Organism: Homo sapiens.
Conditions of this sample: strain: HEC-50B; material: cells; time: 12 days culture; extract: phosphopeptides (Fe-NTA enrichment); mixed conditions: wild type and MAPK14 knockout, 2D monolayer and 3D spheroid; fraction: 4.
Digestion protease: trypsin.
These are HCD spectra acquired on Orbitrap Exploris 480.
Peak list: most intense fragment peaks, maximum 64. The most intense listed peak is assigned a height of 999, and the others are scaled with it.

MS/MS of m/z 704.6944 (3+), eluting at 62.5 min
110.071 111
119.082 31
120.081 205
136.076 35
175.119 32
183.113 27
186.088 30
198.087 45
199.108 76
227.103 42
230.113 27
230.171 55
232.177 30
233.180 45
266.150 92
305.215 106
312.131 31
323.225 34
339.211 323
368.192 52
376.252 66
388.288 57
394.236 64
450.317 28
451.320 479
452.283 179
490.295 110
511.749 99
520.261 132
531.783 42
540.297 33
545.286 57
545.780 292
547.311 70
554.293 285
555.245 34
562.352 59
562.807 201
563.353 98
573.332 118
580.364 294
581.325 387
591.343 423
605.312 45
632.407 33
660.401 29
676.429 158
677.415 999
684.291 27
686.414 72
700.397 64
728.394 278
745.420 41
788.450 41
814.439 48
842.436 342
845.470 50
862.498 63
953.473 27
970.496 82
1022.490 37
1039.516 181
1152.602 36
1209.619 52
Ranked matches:
* (+304.21)-FEFNQS(+79.97)LGQPEK(+304.21) [almost certain]
Chemical formula: C80[13C]14H145N18[15N]4O30P; Intensity explained: 58%; Bonds covered: 9 of 11; Protein match: Ubiquitin carboxyl-terminal hydrolase 28 (USP28, Q96RU2); Residues: 370-381; Taxon: Homo sapiens; Observed mass: 2111.061 Da; Order not fixed by the main ion series: S6-L7, G8-Q9
Assignments: 451.32 (y1), 580.36 (y2), 677.42 (y3), 339.21 (y3++), 862.50 (y5), 452.28 (b1), 581.33 (b2), 728.39 (b3), 842.44 (b4), 970.50 (b5), 562.35 (y2-H2O), 788.45 (y4-NH3), 394.24 (y4-H2O++), 845.47 (y5-NH3), 953.47 (b5-NH3), 1039.52 (b6-H3PO4), 1152.60 (b7-H3PO4), 1209.62 (b8-H3PO4), 700.40 (a3), 814.44 (a4), 186.09 (internal GQ), 199.11 (internal PE-CO), 227.10 (internal PE), 120.08 (immonium F), 305.22 (whole tag)